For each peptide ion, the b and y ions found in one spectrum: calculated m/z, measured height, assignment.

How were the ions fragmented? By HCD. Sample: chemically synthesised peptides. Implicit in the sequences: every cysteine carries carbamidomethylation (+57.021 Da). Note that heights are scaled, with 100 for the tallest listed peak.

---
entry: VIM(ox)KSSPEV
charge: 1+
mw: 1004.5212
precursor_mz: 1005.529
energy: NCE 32
data:
  213.160: 28  # b2
  344.182: 22  # y3
  360.195: 100  # b3
  431.214: 14  # y4
  488.290: 35  # b4
  575.322: 38  # b5
  646.341: 37  # y6
  662.354: 50  # b6
  793.376: 23  # y7
  906.460: 18  # y8

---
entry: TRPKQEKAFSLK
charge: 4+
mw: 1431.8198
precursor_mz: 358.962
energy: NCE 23
data:
  129.582: 2  # b2^2
  147.113: 48  # y1
  174.118: 4  # y3^2
  242.156: 9  # b4^2
  247.652: 16  # y4^2
  258.156: 55  # b2
  260.197: 22  # y2
  283.171: 7  # y5^2
  290.171: 4  # b7^3
  306.185: 17  # b5^2
  313.851: 35  # b8^3
  317.515: 12  # y8^3
  347.229: 100  # y3
  355.209: 61  # b3
  362.873: 21  # b9^3
  370.706: 11  # b6^2
  391.884: 12  # b10^3
  392.564: 58  # y10^3
  411.740: 17  # y7^2
  429.579: 16  # b11^3
  434.754: 58  # b7^2
  444.598: 26  # y11^3
  470.272: 25  # b8^2
  475.769: 27  # y8^2
  483.304: 59  # b4
  494.297: 67  # y4
  539.816: 10  # y9^2
  543.806: 14  # b9^2
  565.334: 34  # y5
  587.322: 73  # b10^2
  588.343: 20  # y10^2
  611.362: 8  # b5
  643.864: 3  # b11^2
  693.429: 4  # y6
  740.405: 10  # b6

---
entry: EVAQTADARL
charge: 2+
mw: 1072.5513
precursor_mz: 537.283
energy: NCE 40
data:
  132.102: 2  # y1
  229.118: 17  # b2
  288.203: 5  # y2
  300.155: 2  # b3
  359.240: 100  # y3
  474.267: 18  # y4
  545.304: 22  # y5
  646.352: 51  # y6
  774.410: 15  # y7
  845.448: 37  # y8

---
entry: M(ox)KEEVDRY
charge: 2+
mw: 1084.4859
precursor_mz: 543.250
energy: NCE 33
data:
  182.081: 6  # y1
  276.138: 17  # b2
  338.182: 17  # y2
  405.180: 9  # b3
  452.713: 4  # b7^2
  453.209: 13  # y3
  469.733: 8  # y7^2
  552.278: 15  # y4
  681.320: 42  # y5
  748.318: 3  # b6
  810.363: 100  # y6
  938.458: 13  # y7

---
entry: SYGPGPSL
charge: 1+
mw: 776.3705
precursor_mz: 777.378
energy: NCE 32
data:
  219.134: 5  # y2
  308.124: 6  # b3
  316.187: 62  # y3
  373.208: 20  # y4
  462.198: 5  # b5
  470.261: 100  # y5
  527.282: 75  # y6

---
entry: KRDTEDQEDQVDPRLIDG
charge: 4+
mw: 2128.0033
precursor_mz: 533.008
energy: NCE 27
data:
  191.066: 25  # y2
  285.203: 1  # b2
  335.698: 10  # y6^2
  373.177: 3  # b6^2
  393.211: 1  # y7^2
  400.230: 1  # b3
  415.850: 3  # b10^3
  437.207: 4  # b7^2
  442.745: 1  # y8^2
  501.728: 16  # b8^2
  559.241: 48  # b9^2
  571.599: 5  # b14^3
  609.294: 19  # b15^3
  623.271: 100  # b10^2
  630.321: 2  # b5
  646.989: 14  # b16^3
  670.388: 84  # y6
  672.805: 15  # b11^2
  685.331: 16  # b17^3
  730.318: 39  # b12^2
  745.348: 5  # b6
  785.415: 19  # y7
  884.484: 4  # y8
  913.437: 6  # b15^2

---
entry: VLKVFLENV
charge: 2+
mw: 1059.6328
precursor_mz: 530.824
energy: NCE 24
data:
  118.086: 22  # y1
  213.160: 59  # b2
  232.129: 84  # y2
  341.255: 13  # b3
  350.741: 1  # b6^2
  361.172: 23  # y3
  415.263: 10  # b7^2
  440.323: 22  # b4
  472.284: 43  # b8^2
  474.256: 27  # y4
  481.289: 2  # y8^2
  587.392: 30  # b5
  621.324: 12  # y5
  700.476: 43  # b6
  720.393: 15  # y6
  829.518: 77  # b7
  848.488: 100  # y7
  943.561: 40  # b8
  961.572: 23  # y8

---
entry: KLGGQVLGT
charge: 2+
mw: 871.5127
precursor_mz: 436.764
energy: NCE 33
data:
  120.066: 68  # y1
  177.087: 46  # y2
  242.186: 7  # b2
  242.648: 7  # b5^2
  290.171: 3  # y3
  292.182: 2  # b6^2
  299.208: 3  # b3
  356.229: 2  # b4
  484.288: 44  # b5
  583.356: 100  # b6
  696.440: 37  # b7
  753.462: 8  # b8

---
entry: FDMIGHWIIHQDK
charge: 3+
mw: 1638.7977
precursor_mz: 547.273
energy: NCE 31
data:
  147.113: 8  # y1
  262.140: 10  # y2
  263.103: 51  # b2
  264.132: 3  # y4^2
  320.674: 1  # y5^2
  390.198: 15  # y3
  394.143: 9  # b3
  470.256: 1  # y7^2
  527.257: 35  # y4
  538.785: 28  # y8^2
  567.296: 64  # y9^2
  623.838: 51  # y10^2
  625.811: 1  # b10^2
  640.341: 29  # y5
  689.358: 99  # y11^2
  701.308: 4  # b6
  746.872: 100  # y12^2
  753.425: 24  # y6
  887.387: 3  # b7
  939.505: 39  # y7
  1000.471: 3  # b8
  1076.564: 4  # y8
  1133.585: 14  # y9

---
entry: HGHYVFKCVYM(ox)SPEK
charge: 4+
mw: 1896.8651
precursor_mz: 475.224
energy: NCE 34
data:
  147.113: 41  # y1
  166.577: 20  # b3^2
  187.108: 2  # y3^2
  195.088: 56  # b2
  248.109: 33  # b4^2
  297.643: 29  # b5^2
  332.147: 98  # b3
  343.829: 13  # b8^3
  371.177: 7  # b6^2
  373.208: 100  # y3
  376.852: 7  # b9^3
  431.206: 4  # b10^3
  435.224: 7  # b7^2
  460.240: 65  # y4
  495.210: 72  # b4
  515.240: 33  # b8^2
  564.774: 23  # b9^2
  579.270: 13  # y9^2
  594.278: 39  # b5
  607.276: 43  # y5
  646.306: 10  # b10^2
  652.804: 10  # y10^2
  741.347: 30  # b6
  770.339: 30  # y6
  869.407: 17  # y7
  1029.438: 22  # y8

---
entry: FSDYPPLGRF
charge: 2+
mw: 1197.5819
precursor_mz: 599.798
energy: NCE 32
data:
  166.086: 3  # y1
  235.108: 8  # b2
  295.176: 5  # y5^2
  343.703: 25  # y6^2
  350.135: 31  # b3
  379.209: 3  # y3
  492.293: 2  # y4
  589.346: 32  # y5
  686.398: 100  # y6
  849.462: 19  # y7
  964.489: 15  # y8
  1033.510: 1  # b9
  1051.521: 8  # y9

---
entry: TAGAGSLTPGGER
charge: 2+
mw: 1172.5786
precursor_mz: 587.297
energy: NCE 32
data:
  173.092: 36  # b2
  175.119: 6  # y1
  230.114: 55  # b3
  301.151: 12  # b4
  308.656: 2  # y6^2
  358.172: 3  # b5
  361.183: 2  # y3
  418.204: 5  # y4
  445.204: 2  # b6
  501.254: 2  # y11^2
  515.257: 100  # y5
  536.773: 2  # y12^2
  558.288: 3  # b7
  616.305: 63  # y6
  659.336: 2  # b8
  729.389: 41  # y7
  816.421: 35  # y8
  873.442: 100  # y9
  944.480: 19  # y10
  1001.501: 70  # y11
  1072.538: 2  # y12

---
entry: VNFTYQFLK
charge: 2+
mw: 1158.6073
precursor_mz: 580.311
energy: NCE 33
data:
  147.113: 26  # y1
  214.119: 82  # b2
  260.197: 18  # y2
  349.697: 1  # y5^2
  361.187: 10  # b3
  407.265: 44  # y3
  462.235: 1  # b4
  535.324: 24  # y4
  698.387: 75  # y5
  799.435: 89  # y6
  946.503: 100  # y7
  1060.546: 42  # y8